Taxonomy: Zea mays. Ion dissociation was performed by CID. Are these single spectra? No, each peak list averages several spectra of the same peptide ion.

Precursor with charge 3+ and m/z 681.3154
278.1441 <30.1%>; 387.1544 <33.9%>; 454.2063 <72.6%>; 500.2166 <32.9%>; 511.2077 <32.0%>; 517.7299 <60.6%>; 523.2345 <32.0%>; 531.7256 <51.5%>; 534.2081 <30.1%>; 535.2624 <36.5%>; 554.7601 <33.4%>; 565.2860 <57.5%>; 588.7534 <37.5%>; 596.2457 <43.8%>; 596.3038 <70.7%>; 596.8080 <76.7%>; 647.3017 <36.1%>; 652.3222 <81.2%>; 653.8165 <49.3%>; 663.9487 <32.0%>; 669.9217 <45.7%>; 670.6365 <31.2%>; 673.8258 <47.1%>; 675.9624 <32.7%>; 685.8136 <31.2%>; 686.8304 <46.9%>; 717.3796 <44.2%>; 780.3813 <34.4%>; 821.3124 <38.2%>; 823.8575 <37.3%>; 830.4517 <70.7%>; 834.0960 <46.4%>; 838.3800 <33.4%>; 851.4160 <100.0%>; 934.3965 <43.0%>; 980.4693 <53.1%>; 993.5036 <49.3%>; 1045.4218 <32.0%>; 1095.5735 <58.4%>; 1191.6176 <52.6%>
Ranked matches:
* QSMHYSSLQEAQSSLSMK (90%)
Molecular formula: C84H136N24O31S2; Calculated mass: 2040.9245 Da; Bond coverage: 8 of 17
Ions assigned: 851.4160 y(8) | 652.3222 y(6) | 565.2860 y(5) | 980.4693 y(9) | 531.7256 b(9)++ | 596.2457 b(10)++ | 934.3965 b(8) | 821.3124 b(7) | 780.3813 y(7) | 554.7601 y(10)++ | 1045.4218 b(9)-NH3 | 278.1441 y(2)